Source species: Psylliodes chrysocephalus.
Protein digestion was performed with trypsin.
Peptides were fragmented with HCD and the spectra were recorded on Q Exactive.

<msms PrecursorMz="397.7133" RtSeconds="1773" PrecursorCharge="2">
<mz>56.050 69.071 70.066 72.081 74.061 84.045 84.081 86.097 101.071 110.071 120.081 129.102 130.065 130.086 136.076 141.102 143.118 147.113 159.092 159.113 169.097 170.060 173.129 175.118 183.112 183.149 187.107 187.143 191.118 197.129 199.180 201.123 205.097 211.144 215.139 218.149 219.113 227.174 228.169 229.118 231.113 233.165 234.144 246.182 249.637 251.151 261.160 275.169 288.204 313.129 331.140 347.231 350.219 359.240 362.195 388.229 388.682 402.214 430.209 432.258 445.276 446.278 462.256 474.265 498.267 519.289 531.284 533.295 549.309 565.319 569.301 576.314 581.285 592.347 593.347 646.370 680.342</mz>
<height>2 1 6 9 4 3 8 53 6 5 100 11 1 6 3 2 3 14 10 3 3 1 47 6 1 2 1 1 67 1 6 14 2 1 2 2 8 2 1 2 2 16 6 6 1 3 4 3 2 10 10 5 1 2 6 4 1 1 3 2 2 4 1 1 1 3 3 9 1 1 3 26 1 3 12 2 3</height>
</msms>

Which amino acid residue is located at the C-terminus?
Lysine, symbol K.

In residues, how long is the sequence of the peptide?
7 residues long.

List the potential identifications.
AFGSWVK (prob. 99%)

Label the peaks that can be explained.
imm(V) = 72.081, imm(K-NH3) = 84.081, imm(F) = 120.081, y(1)-H2O = 129.102, y(1)-NH3 = 130.086, y(1) = 147.113, imm(W) = 159.092, a(2) = 191.118, internal FG = 205.097, b(2) = 219.113, y(2)-H2O = 228.169, y(2) = 246.182, internal GSW-H2O = 313.129, internal GSW = 331.140, y(6)²⁺ = 362.195, internal GSWV = 430.209, y(3) = 432.258, y(4) = 519.289, y(5) = 576.314

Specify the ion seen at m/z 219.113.
Ion: b(2). m/z: 219.113. Corresponds to the first 2 residues (AF), charge 1+.